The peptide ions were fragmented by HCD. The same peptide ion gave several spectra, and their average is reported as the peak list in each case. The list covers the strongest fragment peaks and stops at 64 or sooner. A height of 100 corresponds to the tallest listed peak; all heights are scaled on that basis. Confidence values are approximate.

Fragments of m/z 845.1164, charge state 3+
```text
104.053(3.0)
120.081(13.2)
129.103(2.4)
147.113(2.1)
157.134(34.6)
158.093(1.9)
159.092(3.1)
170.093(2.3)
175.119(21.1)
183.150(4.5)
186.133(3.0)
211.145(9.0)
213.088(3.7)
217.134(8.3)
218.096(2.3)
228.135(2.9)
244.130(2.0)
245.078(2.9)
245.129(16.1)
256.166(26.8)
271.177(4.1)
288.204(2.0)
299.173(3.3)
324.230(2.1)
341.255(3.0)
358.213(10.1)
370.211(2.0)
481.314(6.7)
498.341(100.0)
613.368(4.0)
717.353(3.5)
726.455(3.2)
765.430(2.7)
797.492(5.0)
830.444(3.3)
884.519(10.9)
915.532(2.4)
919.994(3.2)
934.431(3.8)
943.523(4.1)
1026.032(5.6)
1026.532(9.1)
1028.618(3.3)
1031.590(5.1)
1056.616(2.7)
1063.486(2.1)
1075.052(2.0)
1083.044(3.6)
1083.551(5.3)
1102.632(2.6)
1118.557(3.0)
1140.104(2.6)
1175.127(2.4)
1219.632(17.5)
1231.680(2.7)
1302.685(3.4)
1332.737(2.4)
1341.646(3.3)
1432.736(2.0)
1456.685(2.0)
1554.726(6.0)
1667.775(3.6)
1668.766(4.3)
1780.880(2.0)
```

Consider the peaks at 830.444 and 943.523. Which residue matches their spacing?
The gap comes to 113.079. The residue that fits is leucine or isoleucine (L/I), residue mass 113.084.

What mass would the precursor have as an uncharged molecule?
The expression (m/z − 1.00728) × 3 evaluates to 2532.327 Da.

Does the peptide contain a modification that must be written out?
The answer is yes: a sodium ion in place of a proton on D7.

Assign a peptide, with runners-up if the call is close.
ALAINPDILLMDEAFSALDPLIR, carrying a sodium ion in place of a proton (+21.982 Da) at an undetermined site (confidence 0.99)

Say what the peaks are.
104.05 → M immonium
120.08 → F immonium
157.13 → a2
158.09 → y1-NH3
175.12 → y1
183.15 → int(PL-CO)
211.15 → int(PL)
213.09 → int(DP)
217.13 → int(LM-CO)
228.14 → int(IN)
245.08 → int(DE)
245.13 → int(LM)
256.17 → b3
271.18 → y2-NH3
288.20 → y2
299.17 → int(AIN)
324.23 → int(PLI)
358.21 → int(LLM)
481.31 → y4-NH3
498.34 → y4
613.37 → y5
717.35 → b7
726.46 → y6
797.49 → y7
830.44 → b8
884.52 → y8
915.53 → a9
943.52 → b9
1026.03 → y18^2+
1026.53 → y18^2+ 13C
1028.62 → a10
1031.59 → y9
1056.62 → b10
1083.04 → y19^2+
1083.55 → y19^2+ 13C
1102.63 → y10
1175.13 → y21^2+
1231.68 → y11
1302.69 → b12

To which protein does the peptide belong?
Glycine betaine/proline betaine transport system ATP-binding protein ProV (proV, P14175), residues 178 to 200.

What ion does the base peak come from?
The peak at m/z 498.341 is assigned to y4, which represents the last 4 residues (PLIR), charge 1+.

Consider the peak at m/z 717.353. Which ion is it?
m/z 717.353 corresponds to b7, i.e. the first 7 residues (ALAINPD), charge 1+.